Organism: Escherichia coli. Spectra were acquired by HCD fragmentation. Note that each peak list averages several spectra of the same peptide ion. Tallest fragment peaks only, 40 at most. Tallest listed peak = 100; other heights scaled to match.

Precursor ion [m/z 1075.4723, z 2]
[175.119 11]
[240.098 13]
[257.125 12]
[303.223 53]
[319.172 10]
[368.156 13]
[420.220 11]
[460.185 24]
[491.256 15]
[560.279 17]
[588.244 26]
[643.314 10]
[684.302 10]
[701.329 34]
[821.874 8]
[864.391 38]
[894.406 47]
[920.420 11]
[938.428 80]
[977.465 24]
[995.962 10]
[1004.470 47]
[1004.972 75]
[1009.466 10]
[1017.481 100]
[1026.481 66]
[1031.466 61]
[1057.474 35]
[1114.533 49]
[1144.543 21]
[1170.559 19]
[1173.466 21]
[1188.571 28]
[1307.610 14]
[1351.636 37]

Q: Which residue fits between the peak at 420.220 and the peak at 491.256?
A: Taking the difference yields 71.036, in agreement with alanine (A), residue mass 71.037.

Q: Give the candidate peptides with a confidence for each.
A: MAEQQLYIHGGYTS[Phospho]ATSGR - high, 90%; alternatively MAEQQLYIHGGYT[Phospho]SATSGR - very low, 5%
Too few site-determining ions to place the modification firmly.

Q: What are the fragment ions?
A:
y1	175.12
internal QQ	257.13
y3	319.17
y4	420.22
b4	460.19
y5	491.26
y6-H3PO4	560.28
b5	588.24
b6-NH3	684.30
b6	701.33
b7	864.39
y10-H3PO4	938.43
parent-H3PO4^2	1026.48
b9	1114.53
y11	1173.47
y12-H3PO4	1188.57
y13-H3PO4	1351.64

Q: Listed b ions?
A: b4, b5, b6, b7 and b9.